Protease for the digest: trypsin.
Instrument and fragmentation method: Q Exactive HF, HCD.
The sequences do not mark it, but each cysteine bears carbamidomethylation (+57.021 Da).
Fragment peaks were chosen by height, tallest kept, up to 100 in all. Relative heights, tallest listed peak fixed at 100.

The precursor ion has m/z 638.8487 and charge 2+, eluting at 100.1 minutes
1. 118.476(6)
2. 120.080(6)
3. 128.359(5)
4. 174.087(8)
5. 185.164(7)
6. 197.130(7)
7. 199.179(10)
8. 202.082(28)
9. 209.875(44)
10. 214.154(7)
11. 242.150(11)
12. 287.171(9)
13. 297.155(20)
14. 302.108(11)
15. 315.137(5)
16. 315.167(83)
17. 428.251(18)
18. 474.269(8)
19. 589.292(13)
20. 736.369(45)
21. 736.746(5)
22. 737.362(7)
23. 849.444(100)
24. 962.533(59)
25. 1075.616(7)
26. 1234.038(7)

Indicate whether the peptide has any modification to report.
None to report.

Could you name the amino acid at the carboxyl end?
Residue: arginine (R).

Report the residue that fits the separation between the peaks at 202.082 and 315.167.
The gap comes to 113.085. The residue that fits is leucine or isoleucine (L/I), residue mass 113.084.

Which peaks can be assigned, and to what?
474.269 (y4+); 589.292 (y5+); 736.369 (y6+); 849.444 (y7+); 962.533 (y8+); 1075.616 (y9+); 202.082 (b2+); 315.167 (b3+); 428.251 (b4+); 297.155 (b3-H2O+); 174.087 (a2+); 287.171 (a3+); 120.080 (imm. F)

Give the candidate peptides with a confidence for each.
{"NSLILFDEIGR": "99%"}

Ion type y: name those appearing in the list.
y4, y5, y6, y7, y8 and y9.

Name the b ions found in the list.
b2, b3 and b4.

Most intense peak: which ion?
The peak at m/z 849.444 comes from y7+, that is, the last 7 residues (LFDEIGR), charge 1+.